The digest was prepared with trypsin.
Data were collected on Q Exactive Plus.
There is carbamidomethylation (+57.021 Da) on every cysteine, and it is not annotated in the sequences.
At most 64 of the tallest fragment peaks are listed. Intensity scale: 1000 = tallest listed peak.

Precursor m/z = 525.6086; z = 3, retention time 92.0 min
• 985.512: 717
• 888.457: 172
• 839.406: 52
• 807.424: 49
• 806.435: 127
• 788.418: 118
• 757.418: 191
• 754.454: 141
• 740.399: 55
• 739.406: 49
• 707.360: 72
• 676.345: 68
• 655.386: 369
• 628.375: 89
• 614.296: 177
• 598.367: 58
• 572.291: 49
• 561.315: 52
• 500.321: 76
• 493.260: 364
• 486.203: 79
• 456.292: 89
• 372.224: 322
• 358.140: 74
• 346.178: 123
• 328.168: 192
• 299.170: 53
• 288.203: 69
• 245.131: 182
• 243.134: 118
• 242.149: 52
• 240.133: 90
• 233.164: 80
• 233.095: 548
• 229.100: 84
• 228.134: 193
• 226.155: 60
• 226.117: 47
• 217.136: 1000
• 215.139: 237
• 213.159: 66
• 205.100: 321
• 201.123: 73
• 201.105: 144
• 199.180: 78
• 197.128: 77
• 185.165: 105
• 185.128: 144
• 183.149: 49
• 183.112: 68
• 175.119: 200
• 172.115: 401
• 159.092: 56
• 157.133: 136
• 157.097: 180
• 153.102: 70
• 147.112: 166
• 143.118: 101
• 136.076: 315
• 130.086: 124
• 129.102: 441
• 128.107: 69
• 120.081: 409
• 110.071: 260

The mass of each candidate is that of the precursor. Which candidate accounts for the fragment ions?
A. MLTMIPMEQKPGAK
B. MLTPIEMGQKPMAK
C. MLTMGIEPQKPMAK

MLTMIPMEQKPGAK, choice A.

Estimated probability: 99%
Fragment matches: 129.102: y1-H2O, 130.086: y1-NH3, 147.112: y1, 201.123: y2-NH3, 217.136: a2, 226.117: int PGA, 242.149: y5-NH3++, 245.131: b2, 328.168: b3-H2O, 346.178: b3, 358.140: int PME, 372.224: y4, 486.203: int PMEQ, 493.260: y9++, 500.321: y5, 572.291: b5-H2O, 614.296: int PMEQK, 628.375: y6, 739.406: y7-H2O, 740.399: y7-NH3, 757.418: y7, 888.457: y8, 985.512: y9
Further peaks fit a co-eluting peptide: GGLALLPKDEQSHVGAAPALR (4+), giving 175.119: y1, 228.134: b3, 288.203: y2, 299.170: b4, 456.292: y4, 598.367: y6, 655.386: y7, 754.454: y8